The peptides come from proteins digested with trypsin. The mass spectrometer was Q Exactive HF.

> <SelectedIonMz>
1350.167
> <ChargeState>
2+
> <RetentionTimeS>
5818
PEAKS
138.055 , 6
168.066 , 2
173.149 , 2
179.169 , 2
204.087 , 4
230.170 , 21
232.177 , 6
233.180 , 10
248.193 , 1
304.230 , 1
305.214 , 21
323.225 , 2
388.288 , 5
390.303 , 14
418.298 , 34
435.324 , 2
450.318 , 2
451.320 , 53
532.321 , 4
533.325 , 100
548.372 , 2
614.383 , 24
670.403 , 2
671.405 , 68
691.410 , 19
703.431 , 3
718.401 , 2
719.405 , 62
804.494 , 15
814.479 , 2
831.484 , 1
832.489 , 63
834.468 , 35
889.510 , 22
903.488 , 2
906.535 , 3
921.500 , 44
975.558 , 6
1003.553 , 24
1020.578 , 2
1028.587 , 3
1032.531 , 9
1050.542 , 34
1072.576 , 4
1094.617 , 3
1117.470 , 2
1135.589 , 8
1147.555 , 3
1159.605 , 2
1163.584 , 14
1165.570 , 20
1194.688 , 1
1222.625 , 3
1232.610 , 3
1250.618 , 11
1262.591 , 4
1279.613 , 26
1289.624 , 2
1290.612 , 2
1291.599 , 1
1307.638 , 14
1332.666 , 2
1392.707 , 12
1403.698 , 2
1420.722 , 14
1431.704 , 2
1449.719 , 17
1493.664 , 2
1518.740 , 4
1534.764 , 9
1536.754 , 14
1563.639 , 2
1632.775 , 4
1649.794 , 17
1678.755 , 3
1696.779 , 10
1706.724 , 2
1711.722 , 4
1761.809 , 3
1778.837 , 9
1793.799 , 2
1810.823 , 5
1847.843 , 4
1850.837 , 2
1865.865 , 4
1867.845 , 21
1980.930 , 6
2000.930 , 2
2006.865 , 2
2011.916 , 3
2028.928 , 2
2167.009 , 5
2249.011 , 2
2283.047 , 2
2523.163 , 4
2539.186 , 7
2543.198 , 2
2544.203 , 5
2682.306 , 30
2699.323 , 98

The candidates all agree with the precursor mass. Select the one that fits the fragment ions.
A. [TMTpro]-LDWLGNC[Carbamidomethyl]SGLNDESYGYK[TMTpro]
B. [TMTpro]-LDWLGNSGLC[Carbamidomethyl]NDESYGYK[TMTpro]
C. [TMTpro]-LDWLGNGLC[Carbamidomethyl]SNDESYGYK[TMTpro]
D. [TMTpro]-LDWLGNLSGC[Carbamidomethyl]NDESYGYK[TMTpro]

Candidate A. Count the b and y ions that match: 32 for A, 26 for B, 26 for C and 26 for D.

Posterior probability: 0.99
Fragment ions: 305.214 [whole tag], 390.303 [a1], 418.298 [b1], 451.320 [y1], 533.325 [b2], 614.383 [y2], 671.405 [y3], 691.410 [a3], 719.405 [b3], 804.494 [a4], 814.479 [b4-18], 832.489 [b4], 834.468 [y4], 889.510 [b5], 903.488 [y5-18], 921.500 [y5], 975.558 [a6], 1003.553 [b6], 1032.531 [y6-18], 1050.542 [y6], 1135.589 [a7], 1147.555 [y7-18], 1163.584 [b7], 1165.570 [y7], 1222.625 [a8], 1232.610 [b8-18], 1250.618 [b8], 1262.591 [y8-17], 1279.613 [y8], 1289.624 [b9-18], 1290.612 [b9-17], 1307.638 [b9], 1392.707 [y9], 1403.698 [b10-17], 1420.722 [b10], 1431.704 [y10-18], 1449.719 [y10], 1518.740 [y11-18], 1534.764 [b11], 1536.754 [y11], 1632.775 [b12-17], 1649.794 [b12], 1696.779 [y12], 1761.809 [b13-17], 1778.837 [b13], 1793.799 [y13-17], 1810.823 [y13], 1847.843 [b14-18], 1865.865 [b14], 1867.845 [y14], 1980.930 [y15], 2000.930 [a15], 2011.916 [b15-17], 2028.928 [b15], 2167.009 [y16], 2249.011 [b17], 2699.323 [precursor]